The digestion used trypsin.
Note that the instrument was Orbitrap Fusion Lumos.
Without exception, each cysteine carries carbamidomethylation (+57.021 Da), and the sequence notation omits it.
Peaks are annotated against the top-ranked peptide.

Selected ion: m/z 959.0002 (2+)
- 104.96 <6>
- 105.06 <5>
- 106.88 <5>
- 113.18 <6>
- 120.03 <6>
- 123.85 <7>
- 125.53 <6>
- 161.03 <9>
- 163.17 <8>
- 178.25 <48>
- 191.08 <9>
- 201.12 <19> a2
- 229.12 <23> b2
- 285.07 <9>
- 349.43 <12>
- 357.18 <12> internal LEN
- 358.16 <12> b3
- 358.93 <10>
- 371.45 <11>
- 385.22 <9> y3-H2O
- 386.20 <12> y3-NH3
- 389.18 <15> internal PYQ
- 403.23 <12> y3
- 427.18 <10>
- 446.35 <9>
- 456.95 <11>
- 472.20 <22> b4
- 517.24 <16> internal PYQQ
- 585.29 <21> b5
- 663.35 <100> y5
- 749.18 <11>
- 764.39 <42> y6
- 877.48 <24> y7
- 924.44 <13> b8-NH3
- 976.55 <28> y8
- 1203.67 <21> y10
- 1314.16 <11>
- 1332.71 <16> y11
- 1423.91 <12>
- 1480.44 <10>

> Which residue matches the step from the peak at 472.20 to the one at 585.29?
The two peaks differ by 113.09; this matches leucine or isoleucine (L/I), residue mass 113.08.

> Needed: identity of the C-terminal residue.
It is lysine (K).

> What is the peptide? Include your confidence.
DLENLENLVLTPYQQK, almost certain, 99%

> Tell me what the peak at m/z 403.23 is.
m/z 403.23 corresponds to y3, i.e. the last 3 residues (QQK), charge 1+.

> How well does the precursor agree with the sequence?
Calculated m/z: 959.0018; error: -1.7 ppm.

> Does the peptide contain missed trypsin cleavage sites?
Missed cleavages: none.

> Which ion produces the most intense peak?
Ion: y5. m/z: 663.35. Corresponds to the last 5 residues (PYQQK), charge 1+.